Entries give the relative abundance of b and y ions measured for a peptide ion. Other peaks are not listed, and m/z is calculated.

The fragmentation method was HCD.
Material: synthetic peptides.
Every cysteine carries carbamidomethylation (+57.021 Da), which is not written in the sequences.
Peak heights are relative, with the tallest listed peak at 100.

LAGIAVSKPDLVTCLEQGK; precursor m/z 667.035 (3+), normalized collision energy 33
147.113 (Intensität 38) [y1];
185.128 (Intensität 50) [b2];
204.134 (Intensität 24) [y2];
242.150 (Intensität 100) [b3];
332.193 (Intensität 26) [y3];
355.234 (Intensität 7) [b4];
418.203 (Intensität 7) [y7(2+)];
461.235 (Intensität 24) [y4];
574.320 (Intensität 22) [y5];
630.319 (Intensität 8) [y11(2+)];
694.366 (Intensität 12) [y12(2+)];
734.350 (Intensität 27) [y6];
737.882 (Intensität 16) [y13(2+)];
787.416 (Intensität 13) [y14(2+)];
822.935 (Intensität 27) [y15(2+)];
835.398 (Intensität 50) [y7];
907.988 (Intensität 16) [y17(2+)];
934.466 (Intensität 12) [y8];
943.506 (Intensität 16) [y18(2+)];
1259.630 (Intensität 41) [y11]

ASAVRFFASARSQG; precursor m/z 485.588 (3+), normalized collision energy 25
159.076 (Intensität 20) [b2];
204.098 (Intensität 3) [y2];
230.114 (Intensität 2) [b3];
303.154 (Intensität 3) [y6(2+)];
390.214 (Intensität 2) [b7(2+)];
425.732 (Intensität 3) [b8(2+)];
447.231 (Intensität 4) [y4];
469.248 (Intensität 3) [b9(2+)];
518.268 (Intensität 12) [y5];
563.791 (Intensität 8) [y10(2+)];
605.300 (Intensität 27) [y6];
613.325 (Intensität 25) [y11(2+)];
632.352 (Intensität 5) [b6];
648.844 (Intensität 100) [y12(2+)];
676.337 (Intensität 13) [y7];
690.363 (Intensität 4) [b13(2+)];
692.360 (Intensität 51) [y13(2+)];
779.420 (Intensität 6) [b7];
850.457 (Intensität 4) [b8]

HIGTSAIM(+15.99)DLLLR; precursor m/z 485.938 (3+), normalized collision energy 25
175.119 (Intensität 10) [y1];
251.150 (Intensität 6) [b2];
284.148 (Intensität 3) [b6(2+)];
288.203 (Intensität 14) [y2];
340.690 (Intensität 9) [b7(2+)];
388.720 (Intensität 29) [y6(2+)];
401.287 (Intensität 34) [y3];
409.219 (Intensität 2) [b4];
414.208 (Intensität 11) [b8(2+)];
445.262 (Intensität 19) [y7(2+)];
471.721 (Intensität 7) [b9(2+)];
496.251 (Intensität 7) [b5];
514.371 (Intensität 21) [y4];
528.263 (Intensität 2) [b10(2+)];
567.289 (Intensität 100) [b6];
629.398 (Intensität 71) [y5];
680.373 (Intensität 55) [b7];
776.433 (Intensität 72) [y6];
889.518 (Intensität 4) [y7];
942.435 (Intensität 15) [b9];
1055.519 (Intensität 3) [b10]

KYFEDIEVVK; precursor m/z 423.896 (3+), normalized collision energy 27
147.113 (Intensität 70) [y1];
173.128 (Intensität 9) [y3(2+)];
246.181 (Intensität 38) [y2];
292.166 (Intensität 8) [b2];
294.192 (Intensität 5) [y5(2+)];
345.250 (Intensität 32) [y3];
439.234 (Intensität 18) [b3];
474.292 (Intensität 80) [y4];
489.761 (Intensität 3) [y8(2+)];
568.277 (Intensität 14) [b4];
587.376 (Intensität 17) [y5];
683.304 (Intensität 100) [b5];
702.403 (Intensität 13) [y6];
796.388 (Intensität 12) [b6];
925.430 (Intensität 5) [b7]

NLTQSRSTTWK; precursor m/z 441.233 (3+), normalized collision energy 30
147.113 (Intensität 21) [y1];
228.134 (Intensität 8) [b2];
333.192 (Intensität 11) [y2];
389.714 (Intensität 2) [y6(2+)];
433.230 (Intensität 20) [y7(2+)];
434.240 (Intensität 5) [y3];
497.259 (Intensität 32) [y8(2+)];
535.287 (Intensität 1) [y4];
547.783 (Intensität 100) [y9(2+)];
604.325 (Intensität 19) [y10(2+)];
622.320 (Intensität 2) [y5];
865.453 (Intensität 6) [y7]

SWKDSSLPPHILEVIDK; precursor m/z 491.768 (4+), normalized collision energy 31
147.113 (Intensität 17) [y1];
262.140 (Intensität 21) [y2];
274.119 (Intensität 10) [b2];
346.156 (Intensität 1) [b6(2+)];
375.224 (Intensität 14) [y3];
387.561 (Intensität 7) [y10(3+)];
474.292 (Intensität 8) [y4];
483.785 (Intensität 33) [y8(2+)];
517.241 (Intensität 6) [b4];
532.311 (Intensität 32) [y9(2+)];
564.317 (Intensität 6) [y15(3+)];
580.837 (Intensität 100) [y10(2+)];
603.335 (Intensität 9) [y5];
604.273 (Intensität 3) [b5];
626.344 (Intensität 1) [y16(3+)];
637.379 (Intensität 1) [y11(2+)];
691.305 (Intensität 26) [b6];
716.419 (Intensität 17) [y6];
804.389 (Intensität 3) [b7];
829.503 (Intensität 12) [y7];
966.562 (Intensität 7) [y8];
1063.615 (Intensität 5) [y9];
1160.667 (Intensität 3) [y10]

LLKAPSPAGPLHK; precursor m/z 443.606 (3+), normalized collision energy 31
147.113 (Intensität 33) [y1];
227.175 (Intensität 23) [b2];
247.658 (Intensität 8) [y4(2+)];
262.184 (Intensität 8) [b5(2+)];
276.169 (Intensität 19) [y5(2+)];
284.172 (Intensität 32) [y2];
305.700 (Intensität 7) [b6(2+)];
354.226 (Intensität 29) [b7(2+)];
355.270 (Intensität 8) [b3];
360.214 (Intensität 100) [y7(2+)];
389.745 (Intensität 4) [b8(2+)];
397.256 (Intensität 7) [y3];
403.730 (Intensität 6) [y8(2+)];
426.307 (Intensität 33) [b4];
452.256 (Intensität 30) [y9(2+)];
487.775 (Intensität 18) [y10(2+)];
494.309 (Intensität 31) [y4];
551.330 (Intensität 85) [y5];
551.822 (Intensität 46) [y11(2+)];
608.364 (Intensität 19) [y12(2+)];
610.392 (Intensität 44) [b6];
622.367 (Intensität 69) [y6];
719.420 (Intensität 61) [y7];
806.452 (Intensität 10) [y8];
903.505 (Intensität 28) [y9];
974.542 (Intensität 12) [y10]

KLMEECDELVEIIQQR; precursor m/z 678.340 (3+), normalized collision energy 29
175.119 (Intensität 18) [y1];
242.186 (Intensität 2) [b2];
272.664 (Intensität 4) [y4(2+)];
303.178 (Intensität 18) [y2];
329.206 (Intensität 4) [y5(2+)];
373.227 (Intensität 6) [b3];
431.236 (Intensität 43) [y3];
443.261 (Intensität 2) [y7(2+)];
453.688 (Intensität 3) [b7(2+)];
502.269 (Intensität 4) [b4];
518.210 (Intensität 10) [b8(2+)];
544.320 (Intensität 67) [y4];
574.752 (Intensität 8) [b9(2+)];
621.838 (Intensität 3) [y10(2+)];
624.286 (Intensität 5) [b10(2+)];
631.312 (Intensität 6) [b5];
657.404 (Intensität 54) [y5];
688.807 (Intensität 4) [b11(2+)];
786.447 (Intensität 100) [y6];
791.343 (Intensität 2) [b6];
885.515 (Intensität 33) [y7];
906.370 (Intensität 10) [b7];
998.599 (Intensität 3) [y8];
1035.412 (Intensität 44) [b8];
1148.496 (Intensität 43) [b9];
1247.565 (Intensität 8) [b10];
1376.607 (Intensität 7) [b11]